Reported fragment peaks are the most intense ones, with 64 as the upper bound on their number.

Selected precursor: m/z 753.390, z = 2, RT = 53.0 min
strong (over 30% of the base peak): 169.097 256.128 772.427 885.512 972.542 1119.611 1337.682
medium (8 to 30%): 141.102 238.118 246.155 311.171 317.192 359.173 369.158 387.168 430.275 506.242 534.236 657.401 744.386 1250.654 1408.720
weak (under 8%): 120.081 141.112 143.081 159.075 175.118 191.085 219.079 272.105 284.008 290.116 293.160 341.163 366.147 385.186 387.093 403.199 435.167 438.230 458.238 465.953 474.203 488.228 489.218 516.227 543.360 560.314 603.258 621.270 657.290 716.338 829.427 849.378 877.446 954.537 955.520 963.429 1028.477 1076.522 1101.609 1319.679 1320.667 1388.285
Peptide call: PASMFSIDNILAAR
P(correct): 0.99
Competing matches: -
Mods: none | Theoretical neutral mass: 1504.7708 Da | Matched intensity: 93% | Protein: Homeobox protein goosecoid (GSC, P56915) | Taxon: Homo sapiens | Order not shown by the fragments: none
Annotated peaks: {"imm(F)": 120.081, "a2": 141.102, "internal-AA": 143.081, "internal-AS": 159.075, "b2": 169.097, "y1": 175.118, "internal-SM-CO": 191.085, "internal-SM": 219.079, "b3-H2O": 238.118, "y2": 246.155, "b3": 256.128, "internal-ASM-H2O": 272.105, "internal-ASM": 290.116, "y3": 317.192, "a4": 359.173, "internal-SMF": 366.147, "b4-H2O": 369.158, "b4": 387.168, "y4": 430.275, "a5": 506.242, "b5-H2O": 516.227, "b5": 534.236, "y5": 543.360, "y10^2": 560.314, "b6-H2O": 603.258, "b6": 621.270, "y6": 657.401, "b7-H2O": 716.338, "p-H2O^2": 744.386, "y7": 772.427, "b8": 849.378, "y8": 885.512, "y9-H2O": 954.537, "y9-NH3": 955.520, "b9": 963.429, "y9": 972.542, "y10-H2O": 1101.609, "y10": 1119.611, "y11": 1250.654, "y12-H2O": 1319.679, "y12-NH3": 1320.667, "y12": 1337.682, "y13": 1408.720}

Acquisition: Sample species: Homo sapiens. The proteins were cleaved with trypsin. MS2 fragmentation method: HCD.